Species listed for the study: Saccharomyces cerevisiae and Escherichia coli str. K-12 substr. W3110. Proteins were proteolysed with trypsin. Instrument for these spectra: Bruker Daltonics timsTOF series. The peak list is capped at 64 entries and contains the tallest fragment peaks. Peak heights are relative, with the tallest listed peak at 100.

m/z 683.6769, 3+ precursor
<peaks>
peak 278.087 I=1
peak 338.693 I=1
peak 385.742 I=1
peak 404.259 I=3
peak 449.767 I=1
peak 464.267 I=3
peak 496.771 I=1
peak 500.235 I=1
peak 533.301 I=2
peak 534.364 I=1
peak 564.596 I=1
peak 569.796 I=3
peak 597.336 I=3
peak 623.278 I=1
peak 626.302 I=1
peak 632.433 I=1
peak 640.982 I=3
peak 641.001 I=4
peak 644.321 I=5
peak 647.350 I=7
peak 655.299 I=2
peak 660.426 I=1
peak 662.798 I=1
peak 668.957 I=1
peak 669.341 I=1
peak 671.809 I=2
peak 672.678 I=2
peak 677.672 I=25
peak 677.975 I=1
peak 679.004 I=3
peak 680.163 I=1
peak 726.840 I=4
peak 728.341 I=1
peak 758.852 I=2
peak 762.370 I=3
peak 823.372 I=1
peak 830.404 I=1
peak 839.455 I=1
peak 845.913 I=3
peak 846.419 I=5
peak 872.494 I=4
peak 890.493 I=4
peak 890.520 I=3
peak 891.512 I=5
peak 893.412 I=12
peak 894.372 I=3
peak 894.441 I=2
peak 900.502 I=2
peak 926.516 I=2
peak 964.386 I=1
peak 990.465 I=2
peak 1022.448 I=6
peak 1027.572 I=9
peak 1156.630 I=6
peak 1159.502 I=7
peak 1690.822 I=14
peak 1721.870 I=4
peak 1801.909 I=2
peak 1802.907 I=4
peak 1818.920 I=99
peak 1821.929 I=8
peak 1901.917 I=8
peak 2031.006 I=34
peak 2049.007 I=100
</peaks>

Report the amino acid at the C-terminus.
Lysine [K].

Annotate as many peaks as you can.
404.259: y3; 533.301: y4; 647.350: y5; 762.370: y6; 893.412: y7; 1022.448: y8; 1159.502: y9; 726.840: y12++; 1721.870: y14; 1818.920: y15; 597.336: b5; 890.520: b8; 1027.572: b9; 1156.630: b10; 644.321: b11++; 758.852: b13++; 823.372: b14++; 1801.909: y15-NH3; 338.693: b6-H2O++; 872.494: b8-H2O; 569.796: b10-H2O++; 677.672: prec-H2O+++; 2049.007: prec; 1802.907: y15-NH3 isotope

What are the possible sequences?
ETPLRPPVHEMDNETRK [99%]

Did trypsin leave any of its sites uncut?
1, namely after R16.

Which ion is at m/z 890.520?
The peak at m/z 890.520 is assigned to b8, which represents the first 8 residues (ETPLRPPV), charge 1+.

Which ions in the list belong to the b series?
b5, b8, b9, b10, b11, b13 and b14.